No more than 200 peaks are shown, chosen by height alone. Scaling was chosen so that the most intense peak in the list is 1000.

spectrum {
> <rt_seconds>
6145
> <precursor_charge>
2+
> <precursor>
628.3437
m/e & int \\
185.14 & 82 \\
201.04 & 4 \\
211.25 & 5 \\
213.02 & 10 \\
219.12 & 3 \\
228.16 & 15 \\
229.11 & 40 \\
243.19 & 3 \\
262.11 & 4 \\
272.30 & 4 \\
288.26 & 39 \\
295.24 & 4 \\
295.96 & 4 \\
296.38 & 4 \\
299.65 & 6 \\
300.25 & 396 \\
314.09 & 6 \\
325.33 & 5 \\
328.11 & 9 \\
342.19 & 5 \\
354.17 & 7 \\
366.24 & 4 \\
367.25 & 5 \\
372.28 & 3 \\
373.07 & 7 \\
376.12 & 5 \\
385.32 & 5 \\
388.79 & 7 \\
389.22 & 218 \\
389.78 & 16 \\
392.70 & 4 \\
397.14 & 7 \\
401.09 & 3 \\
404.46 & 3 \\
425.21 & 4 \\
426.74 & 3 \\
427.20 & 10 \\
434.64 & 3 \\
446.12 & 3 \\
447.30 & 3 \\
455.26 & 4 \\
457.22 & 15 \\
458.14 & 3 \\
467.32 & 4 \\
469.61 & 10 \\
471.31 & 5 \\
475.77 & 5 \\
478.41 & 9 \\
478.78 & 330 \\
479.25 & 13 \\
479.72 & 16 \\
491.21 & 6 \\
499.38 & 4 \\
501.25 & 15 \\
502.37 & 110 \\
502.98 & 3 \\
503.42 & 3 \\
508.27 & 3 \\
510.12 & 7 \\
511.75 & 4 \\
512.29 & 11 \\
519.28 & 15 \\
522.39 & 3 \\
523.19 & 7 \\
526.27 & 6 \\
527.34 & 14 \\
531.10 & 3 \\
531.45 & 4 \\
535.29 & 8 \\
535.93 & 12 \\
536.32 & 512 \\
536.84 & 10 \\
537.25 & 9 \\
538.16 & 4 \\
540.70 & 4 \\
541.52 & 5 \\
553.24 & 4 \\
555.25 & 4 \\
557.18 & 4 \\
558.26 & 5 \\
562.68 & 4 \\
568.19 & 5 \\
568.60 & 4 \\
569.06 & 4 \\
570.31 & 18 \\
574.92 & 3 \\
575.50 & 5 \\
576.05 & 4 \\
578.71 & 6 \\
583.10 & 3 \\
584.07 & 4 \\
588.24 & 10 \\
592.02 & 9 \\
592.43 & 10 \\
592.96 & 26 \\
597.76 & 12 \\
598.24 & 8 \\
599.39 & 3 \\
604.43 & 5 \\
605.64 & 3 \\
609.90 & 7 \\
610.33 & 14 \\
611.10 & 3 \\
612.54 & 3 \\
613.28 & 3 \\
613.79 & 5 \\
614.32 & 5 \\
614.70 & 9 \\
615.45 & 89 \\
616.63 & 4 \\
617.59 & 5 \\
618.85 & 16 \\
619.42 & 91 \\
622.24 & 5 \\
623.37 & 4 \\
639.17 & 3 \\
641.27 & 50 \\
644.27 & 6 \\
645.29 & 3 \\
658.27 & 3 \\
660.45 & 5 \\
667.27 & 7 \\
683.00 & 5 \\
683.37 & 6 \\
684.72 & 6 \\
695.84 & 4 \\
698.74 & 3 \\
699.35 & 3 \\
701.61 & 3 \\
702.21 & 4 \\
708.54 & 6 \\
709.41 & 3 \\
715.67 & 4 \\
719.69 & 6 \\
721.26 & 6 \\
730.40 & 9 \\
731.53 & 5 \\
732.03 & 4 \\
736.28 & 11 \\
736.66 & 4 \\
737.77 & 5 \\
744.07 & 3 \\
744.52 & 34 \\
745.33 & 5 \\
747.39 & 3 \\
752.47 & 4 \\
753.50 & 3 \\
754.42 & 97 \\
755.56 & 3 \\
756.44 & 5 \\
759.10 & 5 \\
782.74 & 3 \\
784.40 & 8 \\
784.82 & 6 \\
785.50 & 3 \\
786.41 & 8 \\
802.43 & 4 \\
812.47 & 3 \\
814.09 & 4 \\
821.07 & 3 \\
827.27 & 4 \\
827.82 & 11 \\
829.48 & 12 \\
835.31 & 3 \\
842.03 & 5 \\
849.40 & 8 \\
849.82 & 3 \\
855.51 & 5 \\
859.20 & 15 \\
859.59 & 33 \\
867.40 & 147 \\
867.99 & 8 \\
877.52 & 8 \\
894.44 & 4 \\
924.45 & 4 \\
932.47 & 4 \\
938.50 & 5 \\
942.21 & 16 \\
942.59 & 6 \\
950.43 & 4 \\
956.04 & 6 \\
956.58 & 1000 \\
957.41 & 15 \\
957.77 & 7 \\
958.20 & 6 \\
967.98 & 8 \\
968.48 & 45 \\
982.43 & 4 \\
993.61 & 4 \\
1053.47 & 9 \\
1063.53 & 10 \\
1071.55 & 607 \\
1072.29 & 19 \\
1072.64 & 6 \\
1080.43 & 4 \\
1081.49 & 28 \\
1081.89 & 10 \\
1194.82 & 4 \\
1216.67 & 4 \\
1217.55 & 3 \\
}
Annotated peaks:
- 288.26: y2
- 389.22: y3
- 502.37: y4
- 615.45: y5
- 744.52: y6
- 859.59: y7
- 956.58: y8
- 478.78: y8++
- 1071.55: y9
- 536.32: y9++
- 592.96: y10++
- 185.14: b2
- 300.25: b3
- 641.27: b6
- 754.42: b7
- 867.40: b8
- 968.48: b9
- 1081.49: b10
- 619.42: parent-H2O++
- 616.63: y5 13C
- 745.33: y6 13C
- 755.56: b7 13C
- 957.41: y8 13C
ID: ALDPDELLTLR 99%
Modified residues: none
Chemical formula: C55H94N14O19
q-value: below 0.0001
Taxon: Prymnesium parvum
Neutral mass: 1254.673 Da

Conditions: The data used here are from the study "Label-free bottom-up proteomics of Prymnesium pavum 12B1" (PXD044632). Species sampled: Prymnesium parvum. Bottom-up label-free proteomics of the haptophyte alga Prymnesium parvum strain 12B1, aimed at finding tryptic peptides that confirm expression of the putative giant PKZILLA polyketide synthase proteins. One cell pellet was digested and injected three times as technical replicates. Experimental condition: strain: 12B1; material: lyophilized cell pellet; extract: tryptic peptides (urea/SDS lysate). Digestion protease: trypsin. The instrument was Orbitrap Fusion, and the fragmentation method was CID. Expect fragment mass errors of up to 0.5 m/z.